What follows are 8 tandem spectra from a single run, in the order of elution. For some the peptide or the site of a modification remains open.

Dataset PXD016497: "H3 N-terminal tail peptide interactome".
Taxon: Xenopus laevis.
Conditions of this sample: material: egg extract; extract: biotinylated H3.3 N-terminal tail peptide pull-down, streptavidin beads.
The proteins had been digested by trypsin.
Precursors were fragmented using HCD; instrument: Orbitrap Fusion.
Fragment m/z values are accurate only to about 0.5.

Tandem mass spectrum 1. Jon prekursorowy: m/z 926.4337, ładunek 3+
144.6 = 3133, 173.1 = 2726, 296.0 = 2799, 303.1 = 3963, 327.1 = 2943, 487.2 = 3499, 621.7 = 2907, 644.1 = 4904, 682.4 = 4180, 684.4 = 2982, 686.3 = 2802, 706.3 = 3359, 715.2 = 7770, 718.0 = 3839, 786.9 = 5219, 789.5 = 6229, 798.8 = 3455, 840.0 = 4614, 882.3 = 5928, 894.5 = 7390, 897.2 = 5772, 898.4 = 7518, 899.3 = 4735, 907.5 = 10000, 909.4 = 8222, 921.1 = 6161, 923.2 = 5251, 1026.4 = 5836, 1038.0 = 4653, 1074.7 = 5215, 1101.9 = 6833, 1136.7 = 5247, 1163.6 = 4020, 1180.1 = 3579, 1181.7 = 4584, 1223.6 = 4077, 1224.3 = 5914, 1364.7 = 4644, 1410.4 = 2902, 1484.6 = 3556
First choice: ATASSSAQDTDQHLAEHEGPPLTEQR at M+1 (good, 90%)
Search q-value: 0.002
Neutral mass: 2776.279 Da (M+1 peak)
Fragment assignments: b2 173.1 | y2 303.1 | b18-NH3^3 or b18-H2O^3 621.7 | y12^2 682.4 | b8-H2O 686.3 | y8 897.2 | y9 1026.4 | y20^2 1136.7 | y10 1163.6 | y21^2 1180.1 | y22^2 1223.6 | b15 1484.6

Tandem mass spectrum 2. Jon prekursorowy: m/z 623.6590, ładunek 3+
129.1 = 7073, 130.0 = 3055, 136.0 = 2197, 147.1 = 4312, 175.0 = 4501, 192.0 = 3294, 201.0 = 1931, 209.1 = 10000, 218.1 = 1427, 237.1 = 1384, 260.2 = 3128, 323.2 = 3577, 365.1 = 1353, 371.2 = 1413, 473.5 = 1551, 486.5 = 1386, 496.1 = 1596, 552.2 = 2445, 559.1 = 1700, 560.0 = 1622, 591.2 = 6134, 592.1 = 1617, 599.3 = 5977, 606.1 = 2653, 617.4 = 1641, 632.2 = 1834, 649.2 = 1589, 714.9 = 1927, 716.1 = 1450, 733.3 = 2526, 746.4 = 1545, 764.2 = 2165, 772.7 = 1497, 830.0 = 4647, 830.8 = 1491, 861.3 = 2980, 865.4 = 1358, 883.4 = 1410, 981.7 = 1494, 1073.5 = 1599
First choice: AHNVQVDLEKTQDELK at M+2 (firm, 99%)
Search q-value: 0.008
Neutral mass: 1867.955 Da (M+2 peak)
Fragment assignments: y1-H2O 129.1 | y1 147.1 | b2 209.1 | y2 260.2 | b3 323.2 | y3-H2O 371.2 | y8^2 496.1 | y9^2 552.2 | y15^3 599.3 | y5 or b6-NH3 632.2 | b6 649.2 | y6 733.3 | b7-H2O 746.4 | b7 764.2 | y13^2 772.7 | y14^2 830.0 | y7 or b15^2 861.3

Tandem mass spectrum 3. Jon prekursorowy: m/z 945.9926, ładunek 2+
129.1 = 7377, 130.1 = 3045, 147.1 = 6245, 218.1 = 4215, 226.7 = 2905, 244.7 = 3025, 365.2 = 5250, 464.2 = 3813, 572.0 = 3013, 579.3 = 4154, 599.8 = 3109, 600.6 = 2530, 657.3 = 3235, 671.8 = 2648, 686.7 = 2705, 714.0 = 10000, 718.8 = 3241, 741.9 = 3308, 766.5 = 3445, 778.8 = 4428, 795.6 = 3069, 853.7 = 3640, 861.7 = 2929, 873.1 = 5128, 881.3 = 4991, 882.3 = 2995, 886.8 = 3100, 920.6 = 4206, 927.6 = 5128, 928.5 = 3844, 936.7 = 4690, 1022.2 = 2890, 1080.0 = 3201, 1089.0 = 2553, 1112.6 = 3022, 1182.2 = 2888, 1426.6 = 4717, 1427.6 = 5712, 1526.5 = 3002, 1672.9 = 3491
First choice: LASRNPESNTAGLDVFAK at M+1 (good, 90%)
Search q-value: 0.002
Neutral mass: 1889.971 Da (M+1 peak)
Fragment assignments: y1-H2O 129.1 | y1 147.1 | y2 218.1 | y3 365.2 | y4 464.2 | y5 579.3 | b12^2 599.8 | b14^2 714.0 | y16^2 853.7 | parent-H2O^2 936.7 | b14 1426.6 | b16 1672.9

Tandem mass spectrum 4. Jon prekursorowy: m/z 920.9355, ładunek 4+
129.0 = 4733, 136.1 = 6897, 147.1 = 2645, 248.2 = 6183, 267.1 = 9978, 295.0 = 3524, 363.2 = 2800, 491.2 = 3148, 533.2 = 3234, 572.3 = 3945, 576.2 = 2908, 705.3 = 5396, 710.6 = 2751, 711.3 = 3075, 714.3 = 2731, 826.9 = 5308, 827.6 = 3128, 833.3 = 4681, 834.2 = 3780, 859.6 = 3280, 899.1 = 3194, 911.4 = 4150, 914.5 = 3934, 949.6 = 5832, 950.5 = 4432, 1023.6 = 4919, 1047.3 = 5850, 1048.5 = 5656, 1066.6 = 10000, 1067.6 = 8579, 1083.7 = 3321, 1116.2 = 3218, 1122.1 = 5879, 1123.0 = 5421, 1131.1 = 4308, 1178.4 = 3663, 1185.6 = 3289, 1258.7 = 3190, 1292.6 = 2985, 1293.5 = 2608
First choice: MYEQQRDNLNQQSFNMEQANYTIQTLKDTK at M+1 (good, 95%)
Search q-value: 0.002
Neutral mass: 3679.713 Da (M+1 peak)
Fragment assignments: y1-H2O 129.0 | Imm-Y 136.1 | y1 147.1 | y2 248.2 | a2 267.1 | b2 295.0 | y3 363.2 | y4 491.2 | b8^2 533.2 | y6 705.3 | b11^2 710.6 | y14^2 826.9 | y7 833.3 | y16^2 949.6 | y9 1047.3 | y18^2 1066.6 | b9 or b19^2 1178.4 | b10 1292.6 | b10 M+1 1293.5

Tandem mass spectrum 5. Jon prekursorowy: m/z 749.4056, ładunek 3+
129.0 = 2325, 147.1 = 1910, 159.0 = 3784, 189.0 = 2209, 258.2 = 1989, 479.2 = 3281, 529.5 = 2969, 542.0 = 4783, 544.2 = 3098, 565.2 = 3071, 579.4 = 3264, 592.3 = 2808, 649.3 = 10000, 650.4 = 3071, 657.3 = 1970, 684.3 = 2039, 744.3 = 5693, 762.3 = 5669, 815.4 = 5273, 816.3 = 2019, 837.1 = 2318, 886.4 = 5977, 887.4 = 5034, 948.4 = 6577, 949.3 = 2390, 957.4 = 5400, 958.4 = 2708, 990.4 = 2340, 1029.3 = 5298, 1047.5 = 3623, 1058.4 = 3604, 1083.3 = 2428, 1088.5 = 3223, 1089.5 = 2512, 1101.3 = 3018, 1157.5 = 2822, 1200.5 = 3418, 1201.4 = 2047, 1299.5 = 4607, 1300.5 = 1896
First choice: STGEVVRSQNVMAAASIANIVK at M+1 (firm, 99%)
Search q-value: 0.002
Neutral mass: 2245.195 Da (M+1 peak)
Fragment assignments: y1-H2O 129.0 | y1 147.1 | b2 189.0 | y10^2 479.2 | b10^2 529.5 | y5 544.2 | b11^2 579.4 | y6 657.3 | y7 744.3 | y8 815.4 | y16^2 837.1 | y9 886.4 | y10 957.4 | y10 M+1 958.4 | y20^2 1029.3 | b10 1058.4 | y11 1088.5 | y11 M+1 1089.5 | b11 1157.5

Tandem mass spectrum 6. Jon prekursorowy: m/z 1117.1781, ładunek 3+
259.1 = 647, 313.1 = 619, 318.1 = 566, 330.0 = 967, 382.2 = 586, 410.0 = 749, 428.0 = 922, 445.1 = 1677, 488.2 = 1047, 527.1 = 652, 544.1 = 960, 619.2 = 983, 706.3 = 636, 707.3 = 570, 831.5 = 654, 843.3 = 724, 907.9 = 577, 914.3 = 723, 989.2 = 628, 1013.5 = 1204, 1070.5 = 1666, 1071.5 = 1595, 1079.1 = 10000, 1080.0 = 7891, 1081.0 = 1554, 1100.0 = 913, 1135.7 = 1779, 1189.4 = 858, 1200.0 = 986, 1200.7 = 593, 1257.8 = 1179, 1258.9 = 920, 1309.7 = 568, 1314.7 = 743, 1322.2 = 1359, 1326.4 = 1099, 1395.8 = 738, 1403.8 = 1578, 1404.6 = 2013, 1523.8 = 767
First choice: SGNADVYEN[Deamidated]EIPGGQYTNLHFQAHSMGLGNK (good, 95%)
Error: +0.6 ppm
Neutral mass: 3348.512 Da
Fragment assignments: b3 259.1 | b4-NH3 313.1 | y3 318.1 | b4 330.0 | b5-NH3 428.0 | b5 445.1 | y5 488.2 | b6-NH3 527.1 | b6 544.1 | y6 619.2 | y7 706.3 | y8 843.3 | y9 914.3 | y20^2 1079.1 | y21^2 1135.7 | y11 1189.4 | y22^2 1200.0 | y23^2 1257.8 | y24^2 1322.2 | y12 1326.4 | y25^2 1403.8 | b14 1404.6

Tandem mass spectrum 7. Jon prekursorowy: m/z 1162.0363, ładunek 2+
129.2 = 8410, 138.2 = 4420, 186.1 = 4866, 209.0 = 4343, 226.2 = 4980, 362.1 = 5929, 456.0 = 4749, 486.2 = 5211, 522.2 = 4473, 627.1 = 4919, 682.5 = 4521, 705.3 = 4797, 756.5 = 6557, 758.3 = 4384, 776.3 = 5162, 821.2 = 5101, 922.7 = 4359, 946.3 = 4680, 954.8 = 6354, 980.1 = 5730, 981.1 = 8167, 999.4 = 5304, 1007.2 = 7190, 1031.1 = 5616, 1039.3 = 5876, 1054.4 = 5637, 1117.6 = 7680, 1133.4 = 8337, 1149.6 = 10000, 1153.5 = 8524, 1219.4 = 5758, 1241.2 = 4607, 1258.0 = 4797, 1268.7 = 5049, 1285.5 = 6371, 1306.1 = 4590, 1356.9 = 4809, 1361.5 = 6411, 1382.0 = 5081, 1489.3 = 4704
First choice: METVSDLGKEDEDDLDLELR at M+1 (tentative, 45%)
Neutral mass: 2322.058 Da (M+1 peak)
Fragment assignments: b3 362.1 | y6 or b7-H2O 758.3 | b7 776.3 | y17^2 981.1 | y9 1117.6 | y11 1361.5

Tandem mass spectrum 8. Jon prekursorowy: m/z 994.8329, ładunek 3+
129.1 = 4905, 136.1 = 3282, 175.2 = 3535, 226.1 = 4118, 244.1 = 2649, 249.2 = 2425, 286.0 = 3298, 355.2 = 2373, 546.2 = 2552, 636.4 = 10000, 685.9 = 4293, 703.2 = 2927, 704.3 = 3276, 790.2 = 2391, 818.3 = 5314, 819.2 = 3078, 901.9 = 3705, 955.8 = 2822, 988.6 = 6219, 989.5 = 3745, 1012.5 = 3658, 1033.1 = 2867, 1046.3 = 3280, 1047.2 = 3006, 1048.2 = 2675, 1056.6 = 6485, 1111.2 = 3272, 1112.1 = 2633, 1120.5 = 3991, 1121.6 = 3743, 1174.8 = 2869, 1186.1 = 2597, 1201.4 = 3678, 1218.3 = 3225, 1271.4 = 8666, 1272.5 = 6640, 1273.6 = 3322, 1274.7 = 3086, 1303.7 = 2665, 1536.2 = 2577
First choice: GLDIENVQHVINYDVPKEVDEYVHR at M+2 (good, 90%)
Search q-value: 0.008
Neutral mass: 2981.477 Da (M+2 peak)
Fragment assignments: Imm-Y 136.1 | y1 175.2 | b3 286.0 | y10^2 636.4 | y11^2 685.9 | y5 703.2 | y6 818.3 | y6 M+1 819.2 | y8 1046.3 | y17^2 1056.6 | y18^2 1120.5 | b11 1218.3 | y10 1271.4 | y10 M+1 1272.5